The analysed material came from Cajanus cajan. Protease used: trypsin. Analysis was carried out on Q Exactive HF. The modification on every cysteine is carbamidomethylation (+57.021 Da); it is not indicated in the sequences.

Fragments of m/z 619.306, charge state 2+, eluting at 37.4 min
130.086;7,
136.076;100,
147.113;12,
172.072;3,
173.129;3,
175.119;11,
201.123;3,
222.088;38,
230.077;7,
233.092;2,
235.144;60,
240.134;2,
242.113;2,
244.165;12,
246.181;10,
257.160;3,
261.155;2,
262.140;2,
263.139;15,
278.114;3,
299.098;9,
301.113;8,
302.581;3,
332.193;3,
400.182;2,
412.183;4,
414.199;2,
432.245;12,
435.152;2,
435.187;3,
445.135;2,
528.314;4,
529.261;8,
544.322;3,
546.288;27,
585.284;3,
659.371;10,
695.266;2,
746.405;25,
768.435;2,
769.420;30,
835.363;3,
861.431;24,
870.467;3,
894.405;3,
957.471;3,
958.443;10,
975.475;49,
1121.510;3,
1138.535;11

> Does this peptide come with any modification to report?
No modifications to list.

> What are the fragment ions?
136.076 -> Y immonium, 235.144 -> a2, 975.475 -> y9, 546.288 -> y5, 746.405 -> y7, 861.431 -> y8, 263.139 -> b2, 147.113 -> y1, 432.245 -> y4, 1138.535 -> y10, 246.181 -> y2, 958.443 -> y9-NH3, 659.371 -> y6, 301.113 -> internal NGE, 529.261 -> y5-NH3, 130.086 -> y1-NH3, 230.077 -> internal ND, 957.471 -> y9-H2O, 1121.510 -> y10-NH3, 173.129 -> internal SI-CO, 172.072 -> internal NG, 278.114 -> internal YN, 201.123 -> internal SI, 400.182 -> internal NGEV, 414.199 -> internal INGE

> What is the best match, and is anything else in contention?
{"VYNDSINGEVK": "99%"}

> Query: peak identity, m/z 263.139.
The ion b2 gives the peak at m/z 263.139; it corresponds to the first 2 residues (VY), charge 1+.